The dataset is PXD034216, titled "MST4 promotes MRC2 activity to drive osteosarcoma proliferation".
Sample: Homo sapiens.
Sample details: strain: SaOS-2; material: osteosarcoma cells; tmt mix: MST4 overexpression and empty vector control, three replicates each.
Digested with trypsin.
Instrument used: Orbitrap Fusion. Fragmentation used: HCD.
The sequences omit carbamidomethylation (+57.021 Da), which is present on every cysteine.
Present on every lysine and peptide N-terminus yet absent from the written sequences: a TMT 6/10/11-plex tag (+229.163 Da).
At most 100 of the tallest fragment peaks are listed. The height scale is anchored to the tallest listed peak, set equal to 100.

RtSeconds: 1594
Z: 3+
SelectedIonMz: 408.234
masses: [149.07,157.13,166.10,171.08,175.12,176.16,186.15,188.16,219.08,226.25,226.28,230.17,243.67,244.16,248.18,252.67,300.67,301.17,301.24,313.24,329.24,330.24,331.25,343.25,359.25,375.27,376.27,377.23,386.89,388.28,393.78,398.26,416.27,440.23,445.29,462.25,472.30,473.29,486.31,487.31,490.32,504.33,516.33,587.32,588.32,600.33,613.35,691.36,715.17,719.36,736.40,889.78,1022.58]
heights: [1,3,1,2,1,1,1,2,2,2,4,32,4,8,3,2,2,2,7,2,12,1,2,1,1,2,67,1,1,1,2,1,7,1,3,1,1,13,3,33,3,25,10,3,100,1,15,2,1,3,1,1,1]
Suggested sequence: VSGDMQK
ID confidence: 98%
PTMs: only the fixed ones | Formula: C46[13C]8H93N11[15N]2O16S | Monoisotopic mass: 1221.6793 Da | Intensity explained: 78% | Backbone bonds with an ion: 6 of 6 | Protein: 14 kDa phosphohistidine phosphatase (PHPT1, Q9NRX4) | Taxon: Homo sapiens
Peaks accounted for: 230.17 = whole tag, 244.16 = y2-NH3^2, 252.67 = y2^2, 301.24 = a1, 329.24 = b1, 359.25 = y1-NH3, 376.27 = y1, 388.28 = a2, 398.26 = b2-H2O, 416.27 = b2, 445.29 = a3, 473.29 = b3, 487.31 = y2-NH3, 504.33 = y2, 588.32 = b4, 691.36 = a5, 719.36 = b5